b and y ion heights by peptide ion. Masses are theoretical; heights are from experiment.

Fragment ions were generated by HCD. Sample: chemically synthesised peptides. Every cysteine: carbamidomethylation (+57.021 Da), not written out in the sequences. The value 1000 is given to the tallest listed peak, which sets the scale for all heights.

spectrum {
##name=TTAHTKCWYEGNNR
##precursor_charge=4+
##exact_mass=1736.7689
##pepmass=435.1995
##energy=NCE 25
质荷比, 相对强度, 归属
175.1190, 27, y1
202.1060, 13, y3^2
203.1026, 100, b2
206.1030, 10, b4^2
230.6168, 24, y4^2
289.1619, 150, y2
376.6697, 12, y6^2
383.8430, 33, b9^3
403.2048, 195, y3
411.1987, 85, b4
426.8572, 26, b10^3
443.1998, 156, y10^3
445.8644, 12, b11^3
460.2263, 1000, y4
488.8861, 119, y11^3
493.7293, 53, b8^2
512.2463, 14, b5
512.5651, 175, y12^3
546.2477, 319, y13^3
575.2609, 115, b9^2
589.2689, 562, y5
639.7822, 27, b10^2
664.2960, 60, y10^2
668.2930, 30, b11^2
732.8255, 28, y11^2
752.3322, 32, y6
}

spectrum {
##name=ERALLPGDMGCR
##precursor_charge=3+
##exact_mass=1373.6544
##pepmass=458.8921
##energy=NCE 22
质荷比, 相对强度, 归属
175.1190, 19, y1
235.6397, 7, b4^2
262.1094, 22, y4^2
292.1818, 24, b5^2
319.6229, 9, y5^2
340.7081, 31, b6^2
369.2189, 18, b7^2
392.1711, 189, y3
396.6600, 1000, y7^2
426.7323, 33, b8^2
453.2020, 28, y8^2
470.2722, 242, b4
523.2115, 108, y4
583.3562, 755, b5
638.2385, 79, y5
695.2599, 195, y6
737.4304, 29, b7
792.3127, 196, y7
852.4574, 101, b8
}

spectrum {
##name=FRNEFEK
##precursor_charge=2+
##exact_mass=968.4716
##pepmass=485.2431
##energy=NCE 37
质荷比, 相对强度, 归属
147.1128, 361, y1
274.1348, 71, b4^2
276.1554, 62, y2
304.1768, 111, b2
411.7089, 10, y6^2
418.2197, 121, b3
423.2238, 39, y3
547.2623, 1000, b4
552.2664, 4, y4
694.3307, 364, b5
822.4105, 16, y6
823.3734, 241, b6
}

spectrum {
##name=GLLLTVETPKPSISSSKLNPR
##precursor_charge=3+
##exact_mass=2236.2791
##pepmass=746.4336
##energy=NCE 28
质荷比, 相对强度, 归属
171.1128, 219, b2
175.1190, 102, y1
272.1717, 75, y2
284.1969, 816, b3
397.2809, 79, b4
498.3286, 100, b5
499.2987, 86, y4
593.3329, 203, y11^2
657.3804, 107, y12^2
705.9068, 437, y13^2
756.4307, 372, y14^2
820.9520, 361, y15^2
870.4861, 558, y16^2
888.4897, 121, y8
921.0100, 1000, y17^2
977.5520, 414, y18^2
1034.0940, 103, y19^2
1185.6586, 315, y11
1410.8064, 58, y13
}

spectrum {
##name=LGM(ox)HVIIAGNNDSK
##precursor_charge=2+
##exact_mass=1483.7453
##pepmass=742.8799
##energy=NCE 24
质荷比, 相对强度, 归属
147.1128, 56, y1
171.1128, 19, b2
234.1448, 358, y2
318.1482, 63, b3
349.1718, 42, y3
455.2071, 186, b4
463.2147, 38, y4
554.2755, 809, b5
577.2576, 43, y5
584.3094, 236, y11^2
626.3112, 29, b12^2
634.2791, 333, y6
657.8271, 200, y12^2
667.3596, 411, b6
669.8271, 29, b13^2
686.3379, 124, y13^2
705.3162, 538, y7
780.4437, 353, b7
818.4003, 569, y8
851.4808, 182, b8
908.5023, 32, b9
931.4843, 1000, y9
1022.5452, 31, b10
1030.5527, 271, y10
1136.5881, 22, b11
1167.6117, 136, y11
1251.6150, 211, b12
1338.6471, 44, b13
}

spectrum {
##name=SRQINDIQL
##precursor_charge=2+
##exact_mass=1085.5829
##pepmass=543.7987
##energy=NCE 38
质荷比, 相对强度, 归属
132.1019, 52, y1
244.1404, 45, b2
260.1605, 27, y2
300.1666, 6, b5^2
357.6801, 34, b6^2
372.1990, 50, b3
485.2831, 61, b4
599.3260, 61, b5
714.3529, 1000, b6
827.4370, 76, b7
955.4955, 25, b8
}

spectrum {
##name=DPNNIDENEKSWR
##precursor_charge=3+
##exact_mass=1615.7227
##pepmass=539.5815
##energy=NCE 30
质荷比, 相对强度, 归属
175.1190, 100, y1
213.0870, 143, b2
288.6663, 52, y4^2
327.1299, 84, b3
353.1876, 22, y5^2
361.1983, 101, y2
410.2090, 159, y6^2
441.1729, 100, b4
448.2303, 469, y3
474.7303, 291, y7^2
532.2438, 1000, y8^2
554.2569, 73, b5
576.3253, 193, y4
588.7858, 484, y9^2
628.7731, 49, b11^2
645.8073, 475, y10^2
669.2839, 21, b6
702.8287, 471, y11^2
705.3679, 86, y5
751.3552, 15, y12^2
819.4108, 98, y6
948.4534, 77, y7
1063.4803, 229, y8
1176.5643, 21, y9
}

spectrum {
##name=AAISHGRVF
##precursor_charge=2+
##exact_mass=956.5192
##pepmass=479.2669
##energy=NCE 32
质荷比, 相对强度, 归属
143.0815, 112, b2
166.0863, 30, y1
256.1656, 80, b3
265.1547, 11, y2
269.1426, 9, b6^2
308.1717, 354, y5^2
343.1976, 42, b4
347.1932, 88, b7^2
351.6877, 535, y6^2
396.7274, 26, b8^2
408.2298, 275, y7^2
421.2558, 21, y3
443.7483, 166, y8^2
478.2773, 428, y4
480.2565, 19, b5
537.2780, 30, b6
615.3362, 421, y5
693.3791, 12, b7
702.3682, 1000, y6
792.4475, 5, b8
815.4523, 199, y7
886.4894, 25, y8
}

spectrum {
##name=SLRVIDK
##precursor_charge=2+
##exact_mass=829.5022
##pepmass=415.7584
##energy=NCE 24
质荷比, 相对强度, 归属
147.1128, 526, y1
201.1234, 38, b2
262.1397, 243, y2
285.1921, 5, b5^2
315.7003, 8, y5^2
342.7056, 22, b6^2
357.2245, 56, b3
372.2423, 23, y6^2
375.2238, 23, y3
456.2929, 84, b4
474.2922, 33, y4
569.3770, 363, b5
630.3933, 69, y5
684.4039, 1000, b6
743.4774, 5, y6
}

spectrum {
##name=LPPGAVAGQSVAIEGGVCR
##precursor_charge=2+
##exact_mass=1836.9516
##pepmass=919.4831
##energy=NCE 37
质荷比, 相对强度, 归属
175.1190, 378, y1
211.1441, 445, b2
434.2180, 68, y3
436.2554, 96, b5
491.2395, 75, y4
535.3239, 81, b6
548.2609, 708, y5
677.3035, 296, y6
790.3876, 184, y7
814.4147, 190, y17^2
861.4247, 440, y8
862.9410, 846, y18^2
960.4931, 223, y9
1047.5251, 484, y10
1175.5837, 156, y11
1232.6052, 800, y12
1303.6423, 978, y13
1402.7107, 292, y14
1473.7478, 95, y15
1530.7693, 246, y16
1627.8220, 1000, y17
}

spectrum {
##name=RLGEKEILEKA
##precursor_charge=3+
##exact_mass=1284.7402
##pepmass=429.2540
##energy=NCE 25
质荷比, 相对强度, 归属
218.1499, 391, y2
230.6419, 56, y4^2
270.1924, 88, b2
287.1840, 93, y5^2
292.6794, 93, b5^2
327.2139, 123, b3
347.1925, 316, y3
351.7053, 52, y6^2
357.2007, 1000, b6^2
413.7427, 756, b7^2
415.7527, 148, y7^2
456.2565, 749, b4
460.2766, 774, y4
470.2847, 263, b8^2
508.7848, 15, y9^2
534.8060, 400, b9^2
565.3268, 17, y10^2
573.3607, 565, y5
584.3515, 535, b5
598.8535, 337, b10^2
702.4033, 258, y6
713.3940, 205, b6
826.4781, 47, b7
939.5622, 25, b8
1068.6047, 37, b9
}

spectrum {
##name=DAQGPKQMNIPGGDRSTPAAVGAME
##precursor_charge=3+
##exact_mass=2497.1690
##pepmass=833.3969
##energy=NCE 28
质荷比, 相对强度, 归属
148.0604, 336, y1
279.1009, 691, y2
407.1595, 136, y4
485.7242, 200, b9^2
506.2279, 124, y5
542.2662, 188, b10^2
745.3549, 168, y8
877.4180, 149, b17^2
961.4629, 343, b19^2
970.4411, 271, b9
996.9814, 971, b20^2
1046.5156, 396, b21^2
1075.0264, 331, b22^2
1083.5251, 321, b10
1110.5449, 1000, b23^2
}